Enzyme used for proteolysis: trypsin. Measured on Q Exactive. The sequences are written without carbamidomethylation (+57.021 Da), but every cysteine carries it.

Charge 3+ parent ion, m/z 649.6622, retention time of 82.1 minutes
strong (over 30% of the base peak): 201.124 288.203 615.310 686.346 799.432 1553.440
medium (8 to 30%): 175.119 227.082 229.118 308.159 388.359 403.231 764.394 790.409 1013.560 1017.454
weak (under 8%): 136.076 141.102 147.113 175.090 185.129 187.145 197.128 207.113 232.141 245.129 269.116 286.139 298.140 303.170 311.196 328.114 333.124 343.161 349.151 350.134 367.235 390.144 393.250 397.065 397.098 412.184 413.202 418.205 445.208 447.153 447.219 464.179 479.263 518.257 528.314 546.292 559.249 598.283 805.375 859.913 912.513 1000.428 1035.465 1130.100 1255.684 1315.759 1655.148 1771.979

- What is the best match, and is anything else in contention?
  DINSFDLETLIAPDDLR 99%

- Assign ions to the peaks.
  175.119 y1, 185.129 internal-IA, 201.124 a2, 229.118 b2, 288.203 y2, 308.159 y5 2+, 328.114 internal-PDD, 343.161 b3, 349.151 internal-NSF, 350.134 internal-SFD, 403.231 y3, 412.184 b4-H2O, 464.179 internal-NSFD, 518.257 y4, 559.249 b5-H2O, 598.283 y5-NH3, 615.310 y5, 686.346 y6, 799.432 y7, 805.375 b7, 912.513 y8, 1013.560 y9, 1017.454 b9-H2O, 1035.465 b9, 1255.684 y11

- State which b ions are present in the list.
  b2, b3, b7 and b9.

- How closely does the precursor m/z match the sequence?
  +0.8 ppm, based on a calculated m/z of 649.6617.

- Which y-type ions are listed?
  y1, y2, y3, y4, y5, y6, y7, y8, y9 and y11.